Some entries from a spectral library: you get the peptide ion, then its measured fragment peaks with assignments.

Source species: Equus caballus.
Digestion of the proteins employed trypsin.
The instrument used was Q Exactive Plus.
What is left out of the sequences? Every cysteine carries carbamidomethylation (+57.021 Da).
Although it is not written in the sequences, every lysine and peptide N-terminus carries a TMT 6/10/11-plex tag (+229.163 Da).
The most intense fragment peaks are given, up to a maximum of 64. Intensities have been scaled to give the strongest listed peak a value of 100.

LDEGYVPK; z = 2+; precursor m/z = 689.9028
101.07 3
102.05 3 imm. E
110.07 5
115.09 3
116.07 4
120.08 12
136.08 14 imm. Y
138.05 8
147.08 6
155.13 4
167.09 5
173.15 9
175.12 6
176.16 7
186.15 9
188.16 5
195.11 3
204.09 6
219.15 5
227.10 3
229.17 3
230.17 100 whole tag
248.18 6
287.19 5
301.21 3
301.24 4
302.10 3 internal-DEG
315.26 17 a1
317.20 4
319.21 8
329.24 5
343.25 24 b1
344.21 6
376.28 15 y1
419.70 4
445.26 8
458.28 22 b2
471.31 5
472.30 10
473.33 67 y2
503.27 8
549.84 3
558.34 6
559.33 5 a3
560.33 5
569.32 3
572.40 6 y3
585.38 4
587.32 9 b3
643.34 5
644.34 11 b4
645.33 3
661.37 7
672.41 4
779.41 15 a5
792.48 7 y5
807.41 27 b5
878.48 5 a6
906.48 20 b6
921.52 5 y6
1036.56 5 y7
1220.68 4
1223.68 3
1224.68 19
Estimated confidence: high